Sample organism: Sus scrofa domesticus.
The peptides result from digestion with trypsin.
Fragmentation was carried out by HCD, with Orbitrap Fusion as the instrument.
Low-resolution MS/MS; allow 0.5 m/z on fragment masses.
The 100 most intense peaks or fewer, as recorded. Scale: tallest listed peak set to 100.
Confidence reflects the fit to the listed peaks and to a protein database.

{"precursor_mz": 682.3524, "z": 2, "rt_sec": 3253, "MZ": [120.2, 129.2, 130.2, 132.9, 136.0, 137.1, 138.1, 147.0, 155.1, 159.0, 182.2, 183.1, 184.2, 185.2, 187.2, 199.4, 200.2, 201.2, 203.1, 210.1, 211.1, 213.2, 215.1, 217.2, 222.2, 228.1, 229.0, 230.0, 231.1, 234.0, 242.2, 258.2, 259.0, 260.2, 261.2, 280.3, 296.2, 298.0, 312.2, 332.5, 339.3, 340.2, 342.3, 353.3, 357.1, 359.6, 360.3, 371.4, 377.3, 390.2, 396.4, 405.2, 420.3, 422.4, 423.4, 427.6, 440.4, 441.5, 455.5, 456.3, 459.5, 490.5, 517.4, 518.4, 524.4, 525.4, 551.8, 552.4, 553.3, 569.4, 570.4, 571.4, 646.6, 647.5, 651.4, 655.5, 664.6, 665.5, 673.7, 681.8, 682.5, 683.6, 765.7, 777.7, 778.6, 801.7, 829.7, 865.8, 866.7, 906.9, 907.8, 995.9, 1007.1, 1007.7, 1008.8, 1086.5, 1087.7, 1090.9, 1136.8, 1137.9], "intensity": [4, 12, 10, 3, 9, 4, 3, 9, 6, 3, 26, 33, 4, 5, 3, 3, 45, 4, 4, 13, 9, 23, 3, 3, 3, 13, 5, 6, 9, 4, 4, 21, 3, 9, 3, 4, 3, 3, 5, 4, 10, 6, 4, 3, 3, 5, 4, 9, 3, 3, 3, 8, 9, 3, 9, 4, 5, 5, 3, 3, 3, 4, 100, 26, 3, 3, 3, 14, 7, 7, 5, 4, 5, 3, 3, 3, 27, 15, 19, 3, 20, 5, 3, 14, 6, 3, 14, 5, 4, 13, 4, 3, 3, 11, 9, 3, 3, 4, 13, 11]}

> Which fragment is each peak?
517.4 -> y4, 200.2 -> a2, 664.6 -> y5, 518.4 -> y4+i, 673.7 -> p-H2O(2+), 665.5 -> y5+i, 829.7 -> b7-H2O, 777.7 -> y6, 228.1 -> b2, 210.1 -> b2-H2O, 906.9 -> y7, 1136.8 -> y9, 129.2 -> y1-H2O, 1007.7 -> y8, 1137.9 -> y9+i, 339.3 -> b3-H2O, 260.2 -> y2, 420.3 -> y3, 569.4 -> b5-H2O, 778.6 -> y6+i, 440.4 -> b4-H2O, 120.2 -> imm(F), 907.8 -> y7+i

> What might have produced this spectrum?
QVETELFPC[Carbamidomethyl]LK [0.99]

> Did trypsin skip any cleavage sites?
No missed cleavages.

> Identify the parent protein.
Aldo-keto reductase family 7 member A2 (AKR7A2, A0A4X1W617), residues 216 to 226.

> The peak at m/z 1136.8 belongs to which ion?
m/z: 1136.8 | Ion: y9 | Description: the last 9 residues (ETELFPCLK), charge 1+

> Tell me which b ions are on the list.
b2.